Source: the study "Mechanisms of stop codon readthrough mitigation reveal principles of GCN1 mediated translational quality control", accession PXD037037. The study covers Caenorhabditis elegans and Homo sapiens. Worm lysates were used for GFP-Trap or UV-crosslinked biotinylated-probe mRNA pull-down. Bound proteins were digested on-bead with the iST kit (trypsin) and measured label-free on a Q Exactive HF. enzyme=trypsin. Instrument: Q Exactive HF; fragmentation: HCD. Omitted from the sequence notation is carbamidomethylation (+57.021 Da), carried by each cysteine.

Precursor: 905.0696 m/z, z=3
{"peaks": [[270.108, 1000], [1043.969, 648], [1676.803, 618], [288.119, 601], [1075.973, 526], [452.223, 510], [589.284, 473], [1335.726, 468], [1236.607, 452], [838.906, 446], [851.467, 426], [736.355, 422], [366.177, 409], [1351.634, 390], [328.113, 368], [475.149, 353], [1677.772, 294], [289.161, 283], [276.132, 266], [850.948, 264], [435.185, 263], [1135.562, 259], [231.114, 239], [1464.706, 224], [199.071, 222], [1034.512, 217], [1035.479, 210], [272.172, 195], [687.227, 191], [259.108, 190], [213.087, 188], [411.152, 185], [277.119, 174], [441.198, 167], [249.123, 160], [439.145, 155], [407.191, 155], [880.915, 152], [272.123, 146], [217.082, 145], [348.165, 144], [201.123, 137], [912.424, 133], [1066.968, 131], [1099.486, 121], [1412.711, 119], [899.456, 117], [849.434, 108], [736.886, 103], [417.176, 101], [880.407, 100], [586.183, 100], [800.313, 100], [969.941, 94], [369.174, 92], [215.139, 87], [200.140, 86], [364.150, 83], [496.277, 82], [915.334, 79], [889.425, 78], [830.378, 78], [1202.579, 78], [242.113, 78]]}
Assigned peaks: int(SE-H2O) (199.071); int(PD) (213.087); int(SE) (217.082); int(EF-CO) (249.123); int(EF-H2O) (259.108); b3-H2O (270.108); int(FQ) (276.132); int(EF) (277.119); b3 (288.119); y2 (289.161); int(PDD) (328.113); int(SEF) (364.150); a4 (407.191); b4-H2O (417.176); b4 (435.185); int(PDLD) (441.198); y3 (452.223); int(PDDM(ox)) (475.149); y4 (589.284); int(PDDM(ox)PD) (687.227); y5 (736.355); y14-NH3²⁺ (830.378); y14²⁺ (838.906); y6 (849.434); y7-NH3 (889.425); y15²⁺ (912.424); y16²⁺ (969.941); y8 (1034.512); y18-CH4SO²⁺ (1043.969); y18-H2O²⁺ (1066.968); y18²⁺ (1075.973); y9 (1135.562); y10 (1236.607); y11 (1351.634); y12 (1464.706); y14 (1676.803)
Call: ASEFQPDDM(ox)PDLDTTQGLFHYNR - 99%
Molecular formula: C117H169N31O42S
Matched intensity: 69%
Bond coverage: 16 of 22
Organism: Caenorhabditis elegans
Neutral mass: 2712.187 Da
Order taken from the database: A1-E3, P6-D7, P10-D11, Q16-G17, N22-R23